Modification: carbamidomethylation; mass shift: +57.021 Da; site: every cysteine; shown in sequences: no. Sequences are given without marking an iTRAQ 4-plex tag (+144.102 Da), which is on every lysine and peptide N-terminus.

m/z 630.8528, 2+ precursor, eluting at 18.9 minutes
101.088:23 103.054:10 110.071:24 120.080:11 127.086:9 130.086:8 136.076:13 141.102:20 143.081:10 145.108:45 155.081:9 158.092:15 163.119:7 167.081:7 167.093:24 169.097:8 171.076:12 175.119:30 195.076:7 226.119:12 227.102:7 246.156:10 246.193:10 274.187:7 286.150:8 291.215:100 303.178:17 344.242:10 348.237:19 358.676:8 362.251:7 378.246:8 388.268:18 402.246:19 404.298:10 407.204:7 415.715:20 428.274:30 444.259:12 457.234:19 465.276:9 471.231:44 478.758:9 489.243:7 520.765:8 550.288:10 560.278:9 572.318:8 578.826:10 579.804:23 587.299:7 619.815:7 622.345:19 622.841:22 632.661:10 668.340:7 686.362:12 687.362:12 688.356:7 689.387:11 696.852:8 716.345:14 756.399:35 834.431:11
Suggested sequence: LGEQNFHK, probability 99%
Calculated mass: 1259.6866 Da | Precursor error: +3.5 ppm | Explained intensity: 29% | Backbone bonds with an ion: 5 of 7 | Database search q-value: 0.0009 | Protein's organism: Homo sapiens
Peak identities:
291.22  y_1
428.27  y_2
689.39  y_4
444.26  b_3
572.32  b_4
686.36  b_5
274.19  y_1-NH3
622.35  precursor-NH3 2+
110.07  imm(H)
120.08  imm(F)
145.11  tag ion

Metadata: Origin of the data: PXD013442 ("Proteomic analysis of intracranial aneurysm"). Source organism: Homo sapiens. Peptides were produced with trypsin as the protease. Recorded with HCD fragmentation (instrument: LTQ Orbitrap).